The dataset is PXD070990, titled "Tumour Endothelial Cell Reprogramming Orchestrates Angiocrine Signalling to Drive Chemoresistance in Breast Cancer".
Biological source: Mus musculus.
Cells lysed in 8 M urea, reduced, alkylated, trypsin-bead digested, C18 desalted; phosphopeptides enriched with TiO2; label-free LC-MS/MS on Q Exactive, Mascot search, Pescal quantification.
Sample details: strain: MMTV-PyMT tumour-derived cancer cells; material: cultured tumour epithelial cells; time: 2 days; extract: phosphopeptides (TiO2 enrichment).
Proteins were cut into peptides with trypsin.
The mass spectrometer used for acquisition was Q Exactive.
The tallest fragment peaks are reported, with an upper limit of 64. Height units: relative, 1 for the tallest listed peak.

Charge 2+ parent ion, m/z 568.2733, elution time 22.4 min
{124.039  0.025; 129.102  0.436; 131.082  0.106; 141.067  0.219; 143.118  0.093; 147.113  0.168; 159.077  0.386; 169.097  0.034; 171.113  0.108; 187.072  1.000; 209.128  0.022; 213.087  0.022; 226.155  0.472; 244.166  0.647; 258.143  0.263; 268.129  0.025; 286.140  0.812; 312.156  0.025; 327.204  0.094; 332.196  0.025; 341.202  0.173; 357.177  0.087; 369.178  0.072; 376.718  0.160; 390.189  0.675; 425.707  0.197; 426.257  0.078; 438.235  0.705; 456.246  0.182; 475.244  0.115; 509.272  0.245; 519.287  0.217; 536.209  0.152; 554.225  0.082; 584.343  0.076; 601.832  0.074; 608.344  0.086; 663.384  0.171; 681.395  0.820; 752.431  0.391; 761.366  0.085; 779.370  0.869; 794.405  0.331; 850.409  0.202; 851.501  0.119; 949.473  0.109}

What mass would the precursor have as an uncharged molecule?
Mass (neutral) 1134.532 Da, computed as (m/z − 1.00728) × 2.

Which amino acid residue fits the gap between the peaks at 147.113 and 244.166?
Peak-to-peak difference 97.053; matches proline (P), residue mass 97.053.

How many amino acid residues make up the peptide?
Its length is 10 residues.

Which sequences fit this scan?
1. GEVAPKET[Phospho]PK [firm, 99%]

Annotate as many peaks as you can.
129.102 [y1-18]; 143.118 [int. VA-28]; 147.113 [y1]; 159.077 [a2]; 169.097 [int. AP]; 171.113 [int. VA]; 187.072 [b2]; 226.155 [y2-18]; 244.166 [y2]; 258.143 [a3]; 268.129 [b3-18]; 286.140 [b3]; 327.204 [y3-98]; 341.202 [y6-98(2+)]; 357.177 [b4]; 376.718 [y7-98(2+)]; 390.189 [y6(2+)]; 425.707 [y7(2+)]; 426.257 [y8-98(2+)]; 456.246 [y4-98]; 475.244 [y8(2+)]; 519.287 [precursor-98(2+)]; 536.209 [y4-18]; 554.225 [y4]; 584.343 [y5-98]; 681.395 [y6-98]; 752.431 [y7-98]; 761.366 [y6-18]; 779.370 [y6]; 794.405 [b8-98]; 850.409 [y7]; 851.501 [y8-98]; 949.473 [y8]

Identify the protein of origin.
MARCKS-related protein (Marcksl1, P28667), residues 78 to 87.

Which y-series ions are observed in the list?
y1, y2, y4, y6, y7 and y8.